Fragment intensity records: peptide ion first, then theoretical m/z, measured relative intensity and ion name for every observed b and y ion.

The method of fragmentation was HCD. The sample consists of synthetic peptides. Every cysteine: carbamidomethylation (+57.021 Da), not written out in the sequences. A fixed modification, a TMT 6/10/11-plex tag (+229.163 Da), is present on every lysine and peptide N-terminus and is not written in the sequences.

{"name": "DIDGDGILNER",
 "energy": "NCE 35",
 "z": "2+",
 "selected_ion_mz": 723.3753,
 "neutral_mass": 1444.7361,
 "ms2": [[175.119, 659, "y1"], [304.162, 90, "y2"], [345.197, 829, "b1"], [418.204, 50, "y3"], [458.281, 280, "b2"], [531.289, 60, "y4"], [573.308, 949, "b3"], [630.330, 50, "b4"], [644.373, 30, "y5"], [701.394, 999, "y6"], [745.357, 420, "b5"], [802.378, 320, "b6"], [816.421, 20, "y7"], [873.442, 779, "y8"], [915.462, 240, "b7"], [988.469, 210, "y9"], [1028.546, 80, "b8"], [1101.553, 180, "y10"], [1142.589, 40, "b9"], [1271.632, 70, "b10"]]}

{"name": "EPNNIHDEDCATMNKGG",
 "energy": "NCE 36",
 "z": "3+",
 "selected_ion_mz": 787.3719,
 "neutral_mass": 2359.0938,
 "ms2": [[359.213, 450, "b1"], [456.266, 40, "b2"], [467.751, 240, "b6²⁺"], [490.319, 180, "y3"], [525.264, 450, "b7²⁺"], [570.308, 250, "b3"], [589.786, 190, "b8²⁺"], [604.362, 400, "y4"], [647.299, 440, "b9²⁺"], [684.351, 999, "b4"], [713.811, 90, "y11²⁺"], [727.314, 170, "b10²⁺"], [735.402, 340, "y5"], [762.833, 70, "b11²⁺"], [782.340, 90, "y12²⁺"], [797.435, 809, "b5"], [836.450, 410, "y6"], [907.487, 210, "y7"], [934.494, 70, "b6"], [1049.521, 50, "b7"], [1067.517, 180, "y8"], [1182.544, 110, "y9"], [1293.591, 50, "b9"], [1311.587, 120, "y10"], [1426.614, 150, "y11"]]}

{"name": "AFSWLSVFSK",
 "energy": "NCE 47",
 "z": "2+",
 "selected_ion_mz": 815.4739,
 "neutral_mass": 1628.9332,
 "ms2": [[301.207, 999, "b1"], [376.276, 260, "y1"], [448.276, 579, "b2"], [463.308, 300, "y2"], [535.308, 699, "b3"], [610.376, 230, "y3"], [709.445, 60, "y4"], [721.387, 260, "b4"], [796.477, 110, "y5"], [834.471, 150, "b5"], [909.561, 30, "y6"], [921.503, 120, "b6"], [1020.572, 20, "b7"]]}

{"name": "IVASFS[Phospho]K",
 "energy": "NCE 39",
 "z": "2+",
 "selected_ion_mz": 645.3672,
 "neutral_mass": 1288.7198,
 "ms2": [[343.254, 999, "b1"], [376.276, 809, "y1"], [442.323, 559, "b2"], [513.360, 390, "b3"], [600.392, 260, "b4"], [747.460, 60, "b5"]]}